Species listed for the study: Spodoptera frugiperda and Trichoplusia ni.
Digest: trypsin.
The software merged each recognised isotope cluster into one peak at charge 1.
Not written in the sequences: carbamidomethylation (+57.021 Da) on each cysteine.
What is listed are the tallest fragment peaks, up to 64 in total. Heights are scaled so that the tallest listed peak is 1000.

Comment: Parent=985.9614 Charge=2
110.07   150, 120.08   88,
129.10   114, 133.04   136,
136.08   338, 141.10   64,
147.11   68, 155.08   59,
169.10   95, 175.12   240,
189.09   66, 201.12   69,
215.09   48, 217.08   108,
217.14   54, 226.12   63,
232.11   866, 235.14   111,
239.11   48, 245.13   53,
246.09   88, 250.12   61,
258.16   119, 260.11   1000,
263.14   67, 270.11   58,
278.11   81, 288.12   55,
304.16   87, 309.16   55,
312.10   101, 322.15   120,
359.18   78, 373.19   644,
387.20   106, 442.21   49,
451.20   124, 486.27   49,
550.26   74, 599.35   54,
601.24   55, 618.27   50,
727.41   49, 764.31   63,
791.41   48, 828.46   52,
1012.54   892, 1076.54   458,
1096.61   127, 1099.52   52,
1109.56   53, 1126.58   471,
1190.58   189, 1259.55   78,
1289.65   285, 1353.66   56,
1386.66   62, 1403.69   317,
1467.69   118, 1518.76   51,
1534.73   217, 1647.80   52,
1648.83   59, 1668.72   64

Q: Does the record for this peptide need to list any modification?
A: Yes, it bears oxidation on M15.

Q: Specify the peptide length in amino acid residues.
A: A total of 16 residues.

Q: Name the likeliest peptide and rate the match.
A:
  CVLMNYNPSTQLVEM[Oxidation]R - 99%

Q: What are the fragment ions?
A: 260.11 -> b2 | 1012.54 -> y9-CH4SO | 232.11 -> a2 | 373.19 -> b3 | 1126.58 -> y10-CH4SO | 1076.54 -> y9 | 136.08 -> imm Y | 1403.69 -> y12-CH4SO | 1289.65 -> y11-CH4SO | 175.12 -> y1 | 1534.73 -> y13-CH4SO | 1190.58 -> y10 | 133.04 -> a1 | 451.20 -> y3 | 322.15 -> y2 | 258.16 -> y2-CH4SO | 1467.69 -> y12 | 387.20 -> y3-CH4SO | 246.09 -> internal MN | 278.11 -> internal NY | 359.18 -> internal LMN | 550.26 -> y4 | 189.09 -> internal ST | 764.31 -> b6-NH3 | 250.12 -> internal NY-CO | 601.24 -> b5-NH3 | 599.35 -> y5-CH4SO | 217.14 -> internal LM-CO | 245.13 -> internal LM | 1647.80 -> y14-CH4SO | 828.46 -> y7-CH4SO | 618.27 -> b5 | 791.41 -> y6